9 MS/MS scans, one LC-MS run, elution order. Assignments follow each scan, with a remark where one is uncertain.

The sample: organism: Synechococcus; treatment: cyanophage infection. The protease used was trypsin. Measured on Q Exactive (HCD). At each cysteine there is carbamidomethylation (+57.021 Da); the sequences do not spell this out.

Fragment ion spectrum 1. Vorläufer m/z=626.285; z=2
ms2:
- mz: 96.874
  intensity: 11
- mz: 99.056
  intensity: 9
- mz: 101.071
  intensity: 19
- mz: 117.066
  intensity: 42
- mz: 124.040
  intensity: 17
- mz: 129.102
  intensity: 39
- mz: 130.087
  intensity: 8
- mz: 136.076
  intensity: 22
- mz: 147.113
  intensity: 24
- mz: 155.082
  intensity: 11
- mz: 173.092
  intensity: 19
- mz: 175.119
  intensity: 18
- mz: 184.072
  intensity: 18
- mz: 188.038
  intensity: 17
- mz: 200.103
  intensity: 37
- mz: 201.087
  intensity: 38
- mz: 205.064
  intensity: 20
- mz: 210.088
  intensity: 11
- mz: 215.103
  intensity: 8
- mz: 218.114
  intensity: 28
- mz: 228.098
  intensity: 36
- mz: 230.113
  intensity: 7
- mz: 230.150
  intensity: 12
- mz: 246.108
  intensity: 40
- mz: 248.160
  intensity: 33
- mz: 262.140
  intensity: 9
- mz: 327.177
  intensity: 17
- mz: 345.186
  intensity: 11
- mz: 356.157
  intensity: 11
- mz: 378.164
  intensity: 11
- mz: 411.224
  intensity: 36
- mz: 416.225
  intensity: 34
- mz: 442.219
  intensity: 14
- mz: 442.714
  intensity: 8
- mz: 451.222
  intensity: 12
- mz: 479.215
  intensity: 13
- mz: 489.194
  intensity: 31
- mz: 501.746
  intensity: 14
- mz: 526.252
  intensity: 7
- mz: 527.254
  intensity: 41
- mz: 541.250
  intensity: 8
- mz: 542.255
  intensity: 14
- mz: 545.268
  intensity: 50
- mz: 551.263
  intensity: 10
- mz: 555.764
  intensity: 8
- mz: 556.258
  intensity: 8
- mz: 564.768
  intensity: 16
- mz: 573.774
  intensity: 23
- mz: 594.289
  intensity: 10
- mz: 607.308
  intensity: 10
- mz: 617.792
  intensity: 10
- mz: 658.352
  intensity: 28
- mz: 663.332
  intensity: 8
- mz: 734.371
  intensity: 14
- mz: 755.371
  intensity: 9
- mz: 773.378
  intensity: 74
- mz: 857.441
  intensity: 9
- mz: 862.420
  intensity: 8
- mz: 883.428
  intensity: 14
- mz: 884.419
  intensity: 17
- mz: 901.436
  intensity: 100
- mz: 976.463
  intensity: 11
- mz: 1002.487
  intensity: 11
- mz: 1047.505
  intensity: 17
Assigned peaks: 147.113 = y1 | 262.140 = y2 | 663.332 = y6 | 734.371 = y7 | 862.420 = y8 | 976.463 = y9 | 1047.505 = y10 | 205.064 = b2 | 129.102 = y1-H2O | 130.087 = y1-NH3 | 594.289 = prec-CH4SO^2+ | 101.071 = Imm-Q
Leading candidate: GM[+15.9949]ANQANSSIDK, 0.90

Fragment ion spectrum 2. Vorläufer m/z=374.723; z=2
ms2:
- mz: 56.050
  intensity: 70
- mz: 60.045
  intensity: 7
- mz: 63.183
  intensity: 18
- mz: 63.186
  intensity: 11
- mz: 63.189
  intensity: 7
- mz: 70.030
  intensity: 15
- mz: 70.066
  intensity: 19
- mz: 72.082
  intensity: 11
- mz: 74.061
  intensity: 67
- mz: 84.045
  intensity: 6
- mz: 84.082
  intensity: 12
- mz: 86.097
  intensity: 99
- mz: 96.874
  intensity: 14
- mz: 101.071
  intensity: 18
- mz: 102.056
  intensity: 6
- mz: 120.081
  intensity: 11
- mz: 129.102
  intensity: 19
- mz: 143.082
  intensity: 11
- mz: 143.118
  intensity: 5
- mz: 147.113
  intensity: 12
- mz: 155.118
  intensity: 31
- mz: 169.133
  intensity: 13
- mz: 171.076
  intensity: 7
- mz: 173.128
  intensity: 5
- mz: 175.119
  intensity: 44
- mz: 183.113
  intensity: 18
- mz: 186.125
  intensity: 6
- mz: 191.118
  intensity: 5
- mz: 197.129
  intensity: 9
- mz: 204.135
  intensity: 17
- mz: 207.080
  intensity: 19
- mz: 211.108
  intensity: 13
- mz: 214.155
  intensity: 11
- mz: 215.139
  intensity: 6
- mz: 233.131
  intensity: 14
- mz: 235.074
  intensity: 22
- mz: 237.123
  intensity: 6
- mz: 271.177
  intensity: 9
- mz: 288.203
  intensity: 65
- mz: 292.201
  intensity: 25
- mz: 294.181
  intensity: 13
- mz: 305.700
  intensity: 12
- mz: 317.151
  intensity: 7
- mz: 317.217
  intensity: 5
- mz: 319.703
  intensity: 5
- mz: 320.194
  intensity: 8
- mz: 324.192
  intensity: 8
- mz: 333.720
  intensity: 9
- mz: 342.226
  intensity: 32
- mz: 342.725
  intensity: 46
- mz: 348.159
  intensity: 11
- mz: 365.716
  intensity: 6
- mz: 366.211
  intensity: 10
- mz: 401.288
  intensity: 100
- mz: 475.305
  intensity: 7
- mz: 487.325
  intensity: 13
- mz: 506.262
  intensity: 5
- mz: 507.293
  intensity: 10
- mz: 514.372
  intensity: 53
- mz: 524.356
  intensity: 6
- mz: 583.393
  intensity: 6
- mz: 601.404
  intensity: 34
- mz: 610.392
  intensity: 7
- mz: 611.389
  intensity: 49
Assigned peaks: 147.113 = y1 | 204.135 = y2 | 317.217 = y3 | 487.325 = y5 | 129.102 = y1-H2O | 186.125 = y2-H2O | 583.393 = y6-NH3 | 197.129 = b2-CH4SO | 233.131 = a2 | 342.226 = prec-CH4SO^2+ | 365.716 = prec-NH3^2+ | 84.082 = Imm-K-NH3 | 86.097 = Imm-L/I | 342.725 = prec-CH4SO^2+ 13C
Leading candidate: M[+15.9949]LGLIGK selected as M+1, 0.50 / other, 0.50

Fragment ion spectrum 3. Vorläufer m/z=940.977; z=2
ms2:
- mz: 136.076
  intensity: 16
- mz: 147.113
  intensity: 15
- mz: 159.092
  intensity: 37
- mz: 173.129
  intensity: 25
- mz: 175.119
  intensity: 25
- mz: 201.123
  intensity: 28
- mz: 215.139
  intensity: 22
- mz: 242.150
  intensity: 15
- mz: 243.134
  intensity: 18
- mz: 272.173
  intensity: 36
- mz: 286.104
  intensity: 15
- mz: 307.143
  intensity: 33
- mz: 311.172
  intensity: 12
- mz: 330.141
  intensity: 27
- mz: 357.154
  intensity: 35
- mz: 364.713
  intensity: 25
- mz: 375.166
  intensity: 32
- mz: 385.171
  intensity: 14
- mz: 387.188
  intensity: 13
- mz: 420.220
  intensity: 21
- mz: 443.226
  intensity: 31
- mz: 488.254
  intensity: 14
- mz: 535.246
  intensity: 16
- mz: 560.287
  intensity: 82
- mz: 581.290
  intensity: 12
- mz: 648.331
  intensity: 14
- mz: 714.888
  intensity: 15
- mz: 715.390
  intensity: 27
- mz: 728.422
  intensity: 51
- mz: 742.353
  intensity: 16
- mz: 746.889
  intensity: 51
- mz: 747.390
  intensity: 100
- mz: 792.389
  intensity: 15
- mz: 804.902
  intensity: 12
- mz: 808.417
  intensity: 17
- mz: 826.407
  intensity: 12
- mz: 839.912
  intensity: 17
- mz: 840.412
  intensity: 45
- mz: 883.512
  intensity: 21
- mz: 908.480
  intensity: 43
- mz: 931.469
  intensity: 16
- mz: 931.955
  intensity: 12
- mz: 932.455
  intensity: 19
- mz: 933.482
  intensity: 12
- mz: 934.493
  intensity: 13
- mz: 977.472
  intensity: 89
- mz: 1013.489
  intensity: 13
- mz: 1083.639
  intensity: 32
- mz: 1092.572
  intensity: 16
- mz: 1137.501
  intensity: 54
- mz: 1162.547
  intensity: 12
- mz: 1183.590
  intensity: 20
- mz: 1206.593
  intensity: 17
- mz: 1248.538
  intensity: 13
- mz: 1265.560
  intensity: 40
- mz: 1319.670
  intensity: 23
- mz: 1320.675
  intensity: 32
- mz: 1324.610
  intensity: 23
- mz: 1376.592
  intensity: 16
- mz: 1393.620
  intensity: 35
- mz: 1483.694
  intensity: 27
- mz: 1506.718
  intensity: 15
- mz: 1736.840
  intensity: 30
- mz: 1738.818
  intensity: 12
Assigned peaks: 147.113 = y1 | 307.143 = y2 | 560.287 = y5 | 883.512 = y8 | 746.889 = y13^2+ | 839.912 = y15^2+ | 201.123 = b2 | 387.188 = b4 | 1206.593 = b11 | 1319.670 = b12 | 714.888 = y13-CH4SO^2+ | 932.455 = b9-CH4SO | 173.129 = a2 | 931.469 = prec-NH3^2+ | 715.390 = y13-CH4SO^2+ 13C | 747.390 = y13^2+ 13C | 840.412 = y15^2+ 13C | 1320.675 = b12 13C
Leading candidate: SLADPLM[+15.9949]DHPLLPGVCK selected as M+2, 0.60 / other, 0.40

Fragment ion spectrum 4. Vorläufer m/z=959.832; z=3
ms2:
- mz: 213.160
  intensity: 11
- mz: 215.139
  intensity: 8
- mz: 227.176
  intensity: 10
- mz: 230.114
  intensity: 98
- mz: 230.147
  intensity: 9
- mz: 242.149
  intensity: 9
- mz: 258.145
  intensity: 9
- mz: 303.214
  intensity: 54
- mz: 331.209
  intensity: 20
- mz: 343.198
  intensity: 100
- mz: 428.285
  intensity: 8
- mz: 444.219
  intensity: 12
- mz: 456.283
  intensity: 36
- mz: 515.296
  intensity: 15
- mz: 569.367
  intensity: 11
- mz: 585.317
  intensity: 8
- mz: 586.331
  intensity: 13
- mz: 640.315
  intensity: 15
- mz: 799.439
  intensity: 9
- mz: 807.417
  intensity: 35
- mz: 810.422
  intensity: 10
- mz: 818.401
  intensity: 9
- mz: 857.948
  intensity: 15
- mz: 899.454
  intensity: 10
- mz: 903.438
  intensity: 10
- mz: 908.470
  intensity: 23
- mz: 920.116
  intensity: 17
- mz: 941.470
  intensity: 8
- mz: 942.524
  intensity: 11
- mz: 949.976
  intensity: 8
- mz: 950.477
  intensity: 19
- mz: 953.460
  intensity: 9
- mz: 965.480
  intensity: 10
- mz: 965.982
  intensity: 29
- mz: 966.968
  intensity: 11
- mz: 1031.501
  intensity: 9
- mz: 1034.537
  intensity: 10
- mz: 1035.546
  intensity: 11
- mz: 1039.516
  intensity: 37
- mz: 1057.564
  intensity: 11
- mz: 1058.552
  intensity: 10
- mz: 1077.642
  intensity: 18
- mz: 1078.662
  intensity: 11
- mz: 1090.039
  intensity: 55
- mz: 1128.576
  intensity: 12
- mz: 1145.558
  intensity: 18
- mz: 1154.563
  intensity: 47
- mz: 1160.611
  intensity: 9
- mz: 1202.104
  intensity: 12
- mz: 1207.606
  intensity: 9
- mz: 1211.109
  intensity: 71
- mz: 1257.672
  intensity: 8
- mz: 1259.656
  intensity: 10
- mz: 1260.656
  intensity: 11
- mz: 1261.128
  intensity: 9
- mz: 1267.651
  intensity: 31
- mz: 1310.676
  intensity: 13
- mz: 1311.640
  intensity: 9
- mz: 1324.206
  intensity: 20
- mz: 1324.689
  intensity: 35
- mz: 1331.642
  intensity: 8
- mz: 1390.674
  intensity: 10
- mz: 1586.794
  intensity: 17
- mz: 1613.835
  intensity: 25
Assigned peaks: 303.214 = y2 | 515.296 = y4 | 586.331 = y5 | 1057.564 = y9 | 1257.672 = y11 | 1613.835 = y14 | 807.417 = y14^2+ | 857.948 = y15^2+ | 908.470 = y16^2+ | 965.982 = y17^2+ | 1039.516 = y18^2+ | 1090.039 = y19^2+ | 1154.563 = y20^2+ | 1211.109 = y21^2+ | 1267.651 = y22^2+ | 230.114 = b2 | 343.198 = b3 | 456.283 = b4 | 569.367 = b5 | 1202.104 = y21-H2O^2+ | 428.285 = a4 | 227.176 = internal-LI | 242.149 = internal-QL | 258.145 = internal-EK
Leading candidate: TQLILETFDTTPQMTVDVEKAPDKR selected as M+1, 0.99

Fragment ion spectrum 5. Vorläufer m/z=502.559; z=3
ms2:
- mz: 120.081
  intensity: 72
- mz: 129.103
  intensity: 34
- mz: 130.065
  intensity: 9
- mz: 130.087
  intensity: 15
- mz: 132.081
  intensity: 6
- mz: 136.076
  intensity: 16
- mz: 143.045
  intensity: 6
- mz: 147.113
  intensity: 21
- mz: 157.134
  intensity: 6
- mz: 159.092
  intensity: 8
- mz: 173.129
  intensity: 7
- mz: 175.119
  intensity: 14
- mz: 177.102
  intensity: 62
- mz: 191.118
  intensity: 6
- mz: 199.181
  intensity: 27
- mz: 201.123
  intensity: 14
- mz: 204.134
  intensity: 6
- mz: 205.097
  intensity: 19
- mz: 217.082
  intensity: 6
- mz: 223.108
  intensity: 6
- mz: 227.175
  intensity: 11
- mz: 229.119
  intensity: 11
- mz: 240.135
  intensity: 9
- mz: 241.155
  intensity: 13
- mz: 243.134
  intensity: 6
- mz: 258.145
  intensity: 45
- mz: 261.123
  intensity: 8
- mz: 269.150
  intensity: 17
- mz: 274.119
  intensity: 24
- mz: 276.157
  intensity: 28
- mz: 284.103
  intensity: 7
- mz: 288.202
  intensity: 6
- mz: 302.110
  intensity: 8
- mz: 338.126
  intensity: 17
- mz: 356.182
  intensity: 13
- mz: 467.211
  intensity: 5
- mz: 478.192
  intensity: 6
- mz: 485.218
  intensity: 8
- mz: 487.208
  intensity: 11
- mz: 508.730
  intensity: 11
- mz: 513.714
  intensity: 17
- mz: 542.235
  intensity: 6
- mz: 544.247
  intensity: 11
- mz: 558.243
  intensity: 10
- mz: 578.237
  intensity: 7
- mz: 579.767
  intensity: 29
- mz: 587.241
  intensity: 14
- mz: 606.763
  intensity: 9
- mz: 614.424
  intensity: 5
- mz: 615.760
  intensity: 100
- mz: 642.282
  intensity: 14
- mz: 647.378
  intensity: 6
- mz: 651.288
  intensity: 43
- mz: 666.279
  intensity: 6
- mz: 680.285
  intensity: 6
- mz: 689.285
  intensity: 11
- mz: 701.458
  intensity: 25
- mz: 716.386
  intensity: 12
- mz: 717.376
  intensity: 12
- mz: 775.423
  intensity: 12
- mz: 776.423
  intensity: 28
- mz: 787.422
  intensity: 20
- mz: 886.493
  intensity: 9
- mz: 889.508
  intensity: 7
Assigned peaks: 147.113 = y1 | 276.157 = y2 | 542.235 = y10^2+ | 651.288 = y12^2+ | 205.097 = b2 | 129.103 = y1-H2O | 130.087 = y1-NH3 | 258.145 = y2-H2O | 606.763 = y11-H2O^2+ | 642.282 = y12-H2O^2+ | 177.102 = a2 | 120.081 = Imm-F
Leading candidate: GFAFVDLANAADEK and a calcium ion in place of two protons (+37.947 Da), position not fixed by the fragments, 0.40 / other, 0.60

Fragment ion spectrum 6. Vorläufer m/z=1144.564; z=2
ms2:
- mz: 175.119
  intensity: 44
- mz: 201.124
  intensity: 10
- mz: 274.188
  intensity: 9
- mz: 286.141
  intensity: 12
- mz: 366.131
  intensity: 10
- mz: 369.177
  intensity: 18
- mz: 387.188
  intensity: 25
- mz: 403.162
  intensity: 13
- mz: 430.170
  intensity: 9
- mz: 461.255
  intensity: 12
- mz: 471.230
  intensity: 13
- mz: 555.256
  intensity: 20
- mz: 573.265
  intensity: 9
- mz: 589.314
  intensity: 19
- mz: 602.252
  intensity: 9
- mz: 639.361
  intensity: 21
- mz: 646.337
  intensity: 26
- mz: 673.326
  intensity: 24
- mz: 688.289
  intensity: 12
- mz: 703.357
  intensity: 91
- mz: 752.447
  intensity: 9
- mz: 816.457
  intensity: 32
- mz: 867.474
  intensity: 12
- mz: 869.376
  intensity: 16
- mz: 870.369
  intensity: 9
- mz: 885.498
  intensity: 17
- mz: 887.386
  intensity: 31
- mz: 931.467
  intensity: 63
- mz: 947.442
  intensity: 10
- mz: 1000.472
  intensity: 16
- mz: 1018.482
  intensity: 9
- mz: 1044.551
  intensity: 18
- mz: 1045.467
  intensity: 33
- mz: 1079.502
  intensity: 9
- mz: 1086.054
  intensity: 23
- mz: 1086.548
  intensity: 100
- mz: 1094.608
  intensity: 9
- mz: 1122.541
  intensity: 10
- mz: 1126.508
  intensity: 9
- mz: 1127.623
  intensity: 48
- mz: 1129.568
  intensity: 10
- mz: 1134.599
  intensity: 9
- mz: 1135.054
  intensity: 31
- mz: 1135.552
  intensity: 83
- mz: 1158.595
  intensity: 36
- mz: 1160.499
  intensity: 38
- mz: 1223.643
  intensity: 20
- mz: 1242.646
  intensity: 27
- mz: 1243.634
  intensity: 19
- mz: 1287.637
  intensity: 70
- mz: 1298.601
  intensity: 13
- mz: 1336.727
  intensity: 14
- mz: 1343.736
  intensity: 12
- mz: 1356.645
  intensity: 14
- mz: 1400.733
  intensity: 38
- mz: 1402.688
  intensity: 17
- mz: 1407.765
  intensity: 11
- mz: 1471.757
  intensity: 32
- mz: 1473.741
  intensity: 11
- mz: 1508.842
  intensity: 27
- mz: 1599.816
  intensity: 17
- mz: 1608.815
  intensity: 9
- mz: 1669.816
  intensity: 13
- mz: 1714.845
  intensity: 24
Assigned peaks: 175.119 = y1 | 274.188 = y2 | 589.314 = y5 | 646.337 = y6 | 703.357 = y7 | 931.467 = y9 | 1044.551 = y10 | 1158.595 = y11 | 1287.637 = y12 | 1400.733 = y13 | 1471.757 = y14 | 1599.816 = y15 | 1714.845 = y16 | 286.141 = b3 | 387.188 = b4 | 573.265 = b5 | 688.289 = b6 | 887.386 = b8 | 1000.472 = b9 | 1356.645 = b12 | 639.361 = y7-CH4SO | 752.447 = y8-CH4SO | 867.474 = y9-CH4SO | 1223.643 = y12-CH4SO | 1336.727 = y13-CH4SO | 1407.765 = y14-CH4SO | 369.177 = b4-H2O | 555.256 = b5-H2O | 869.376 = b8-H2O | 870.369 = b8-NH3 | 1135.054 = prec-H2O^2+ | 1135.552 = prec-NH3^2+ | 201.124 = internal-VT | 403.162 = internal-TWD | 430.170 = internal-WDQ
Leading candidate: ADVTWDQAIENIDIGGPAM[+15.9949]VR selected as M+1, 0.95 / ADVTWDQAIENIDIGGP[+15.9949]AMVR selected as M+1, 0.05

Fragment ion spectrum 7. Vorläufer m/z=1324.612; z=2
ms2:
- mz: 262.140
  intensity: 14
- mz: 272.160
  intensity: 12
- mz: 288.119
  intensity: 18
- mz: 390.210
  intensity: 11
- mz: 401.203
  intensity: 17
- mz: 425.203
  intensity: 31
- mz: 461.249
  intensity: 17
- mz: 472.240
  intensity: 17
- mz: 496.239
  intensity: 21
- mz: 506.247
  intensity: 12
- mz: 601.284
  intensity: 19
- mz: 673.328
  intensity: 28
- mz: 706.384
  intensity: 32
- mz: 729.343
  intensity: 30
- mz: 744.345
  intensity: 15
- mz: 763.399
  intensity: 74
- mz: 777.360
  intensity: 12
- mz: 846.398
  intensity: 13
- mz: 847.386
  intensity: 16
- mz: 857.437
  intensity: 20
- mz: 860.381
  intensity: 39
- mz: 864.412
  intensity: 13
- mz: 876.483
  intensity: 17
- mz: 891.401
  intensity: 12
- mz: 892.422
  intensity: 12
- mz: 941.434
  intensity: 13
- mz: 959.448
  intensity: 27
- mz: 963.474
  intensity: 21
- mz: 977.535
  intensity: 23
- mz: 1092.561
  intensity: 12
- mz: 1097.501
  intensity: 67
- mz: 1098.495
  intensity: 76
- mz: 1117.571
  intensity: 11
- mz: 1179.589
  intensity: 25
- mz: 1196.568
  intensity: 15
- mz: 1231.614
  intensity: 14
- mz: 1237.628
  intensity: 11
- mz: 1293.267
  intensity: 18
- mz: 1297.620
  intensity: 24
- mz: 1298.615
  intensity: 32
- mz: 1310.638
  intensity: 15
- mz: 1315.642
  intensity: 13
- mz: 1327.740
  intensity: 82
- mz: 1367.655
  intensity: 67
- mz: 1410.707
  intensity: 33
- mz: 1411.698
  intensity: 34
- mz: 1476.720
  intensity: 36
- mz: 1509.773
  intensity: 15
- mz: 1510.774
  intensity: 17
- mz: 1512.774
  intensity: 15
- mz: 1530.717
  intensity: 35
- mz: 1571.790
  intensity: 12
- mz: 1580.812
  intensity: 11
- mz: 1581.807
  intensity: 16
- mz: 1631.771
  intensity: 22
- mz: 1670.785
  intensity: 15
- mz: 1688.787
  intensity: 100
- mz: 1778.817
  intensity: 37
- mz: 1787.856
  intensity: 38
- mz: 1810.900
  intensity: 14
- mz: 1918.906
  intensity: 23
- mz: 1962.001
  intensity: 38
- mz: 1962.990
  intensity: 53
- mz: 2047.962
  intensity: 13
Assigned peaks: 262.140 = y2 | 425.203 = y3 | 496.239 = y4 | 706.384 = y6 | 763.399 = y7 | 876.483 = y8 | 977.535 = y9 | 1092.561 = y10 | 1179.589 = y11 | 1310.638 = y12 | 1367.655 = y13 | 1530.717 = y14 | 1631.771 = y15 | 1688.787 = y16 | 1787.856 = y17 | 1918.906 = y18 | 288.119 = b3 | 401.203 = b4 | 472.240 = b5 | 601.284 = b6 | 729.343 = b7 | 860.381 = b8 | 959.448 = b9 | 1670.785 = y16-H2O | 941.434 = b9-H2O | 272.160 = internal-TLG
Leading candidate: ATDLAEQMVGTYGMSDTLGPLAYDK selected as M+1, 0.90

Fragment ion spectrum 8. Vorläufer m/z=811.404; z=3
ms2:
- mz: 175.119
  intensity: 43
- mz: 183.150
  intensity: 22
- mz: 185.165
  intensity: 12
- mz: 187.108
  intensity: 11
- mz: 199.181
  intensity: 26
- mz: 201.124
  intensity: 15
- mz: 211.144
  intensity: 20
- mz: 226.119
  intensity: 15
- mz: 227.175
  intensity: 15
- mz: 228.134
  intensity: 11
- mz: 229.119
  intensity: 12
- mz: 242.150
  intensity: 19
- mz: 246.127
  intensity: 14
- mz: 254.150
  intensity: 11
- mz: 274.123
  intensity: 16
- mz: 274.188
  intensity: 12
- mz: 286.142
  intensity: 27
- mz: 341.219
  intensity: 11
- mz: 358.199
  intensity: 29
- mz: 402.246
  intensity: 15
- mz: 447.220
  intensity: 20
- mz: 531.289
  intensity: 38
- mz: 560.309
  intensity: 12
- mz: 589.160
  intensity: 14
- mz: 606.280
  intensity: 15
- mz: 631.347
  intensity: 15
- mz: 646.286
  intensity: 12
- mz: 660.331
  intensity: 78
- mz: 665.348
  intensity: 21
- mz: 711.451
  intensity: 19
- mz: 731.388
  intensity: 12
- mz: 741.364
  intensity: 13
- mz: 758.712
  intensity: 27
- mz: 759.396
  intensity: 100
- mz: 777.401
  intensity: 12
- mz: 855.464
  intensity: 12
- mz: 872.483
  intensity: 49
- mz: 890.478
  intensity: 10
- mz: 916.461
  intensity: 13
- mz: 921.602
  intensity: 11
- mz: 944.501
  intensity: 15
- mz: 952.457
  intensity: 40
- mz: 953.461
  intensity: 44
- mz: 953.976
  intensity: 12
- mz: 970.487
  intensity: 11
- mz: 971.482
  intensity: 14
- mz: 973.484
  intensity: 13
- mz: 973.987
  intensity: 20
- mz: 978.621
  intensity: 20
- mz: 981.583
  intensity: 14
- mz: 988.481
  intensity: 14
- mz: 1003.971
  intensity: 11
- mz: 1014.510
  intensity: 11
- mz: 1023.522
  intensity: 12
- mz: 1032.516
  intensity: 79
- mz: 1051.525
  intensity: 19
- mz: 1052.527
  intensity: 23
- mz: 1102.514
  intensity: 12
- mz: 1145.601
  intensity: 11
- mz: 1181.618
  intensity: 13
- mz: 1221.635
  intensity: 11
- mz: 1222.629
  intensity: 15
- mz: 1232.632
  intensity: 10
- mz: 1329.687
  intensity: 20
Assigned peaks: 175.119 = y1 | 274.188 = y2 | 402.246 = y3 | 531.289 = y4 | 660.331 = y5 | 759.396 = y6 | 872.483 = y7 | 1032.516 = y8 | 1145.601 = y9 | 1232.632 = y10 | 1329.687 = y11 | 665.348 = y11^2+ | 286.142 = b3 | 646.286 = b7 | 1102.514 = b11 | 855.464 = y7-NH3 | 1014.510 = y8-H2O | 741.364 = b8-H2O | 199.181 = internal-LL-CO | 201.124 = internal-SI | 227.175 = internal-LL | 228.134 = internal-QV | 229.119 = internal-VE | 242.150 = internal-GAL | 246.127 = internal-IC-CO | 274.123 = internal-IC
Leading candidate: GVEMTGALLDDPSICLVEEQVR selected as M+1, 0.99

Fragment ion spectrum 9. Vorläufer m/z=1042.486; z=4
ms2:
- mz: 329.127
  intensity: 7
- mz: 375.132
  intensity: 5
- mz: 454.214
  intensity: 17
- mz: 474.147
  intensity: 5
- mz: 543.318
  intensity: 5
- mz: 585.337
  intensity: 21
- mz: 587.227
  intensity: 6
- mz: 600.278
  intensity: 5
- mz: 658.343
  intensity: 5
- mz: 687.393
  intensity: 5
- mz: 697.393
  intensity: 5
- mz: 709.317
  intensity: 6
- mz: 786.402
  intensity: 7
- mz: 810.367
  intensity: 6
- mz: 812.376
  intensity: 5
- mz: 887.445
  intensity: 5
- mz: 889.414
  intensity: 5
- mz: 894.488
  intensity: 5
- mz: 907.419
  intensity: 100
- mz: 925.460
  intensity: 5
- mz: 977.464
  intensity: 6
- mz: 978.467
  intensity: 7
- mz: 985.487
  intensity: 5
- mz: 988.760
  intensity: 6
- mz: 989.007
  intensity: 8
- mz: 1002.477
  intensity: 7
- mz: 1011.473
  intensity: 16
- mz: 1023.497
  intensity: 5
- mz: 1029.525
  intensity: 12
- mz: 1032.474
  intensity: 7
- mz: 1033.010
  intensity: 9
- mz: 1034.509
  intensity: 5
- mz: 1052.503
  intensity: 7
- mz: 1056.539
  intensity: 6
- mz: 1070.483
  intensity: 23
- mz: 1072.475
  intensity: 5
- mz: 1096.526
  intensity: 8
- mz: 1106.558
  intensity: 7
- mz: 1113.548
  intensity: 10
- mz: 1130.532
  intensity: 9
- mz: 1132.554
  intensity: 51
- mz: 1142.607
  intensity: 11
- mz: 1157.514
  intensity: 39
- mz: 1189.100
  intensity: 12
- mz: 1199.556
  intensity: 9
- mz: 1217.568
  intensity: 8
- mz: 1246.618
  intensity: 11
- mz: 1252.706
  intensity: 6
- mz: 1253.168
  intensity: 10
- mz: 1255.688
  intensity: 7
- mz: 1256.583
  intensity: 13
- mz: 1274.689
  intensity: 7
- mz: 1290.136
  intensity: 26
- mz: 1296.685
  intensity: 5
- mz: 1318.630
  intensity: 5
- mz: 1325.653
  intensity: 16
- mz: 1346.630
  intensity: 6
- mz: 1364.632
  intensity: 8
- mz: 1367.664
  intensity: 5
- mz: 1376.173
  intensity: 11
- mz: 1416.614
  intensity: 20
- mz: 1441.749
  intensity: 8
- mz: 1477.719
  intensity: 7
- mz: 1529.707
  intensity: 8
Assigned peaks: 709.317 = y6 | 810.367 = y7 | 907.419 = y8 | 454.214 = y8^2+ | 1070.483 = y9 | 1157.514 = y10 | 1256.583 = y11 | 1416.614 = y12 | 1529.707 = y13 | 1023.497 = y18^2+ | 543.318 = b6 | 658.343 = b7 | 786.402 = b8 | 887.445 = b9 | 1002.477 = b10 | 1130.532 = b11 | 1217.568 = b12 | 1364.632 = b13 | 1477.719 = b14 | 889.414 = y8-H2O | 1199.556 = b12-H2O | 1346.630 = b13-H2O | 474.147 = internal-DDDQ
Leading candidate: VLSGSVDQTDQSFLDDDQIGQGFALLCVSYPTSDCSIK selected as M+1, 0.80 / VLSGSVDQTDQSFLDDDQIGQ[+0.9840]GFALLCVSYPTSDCSIK, 0.05 / other, 0.15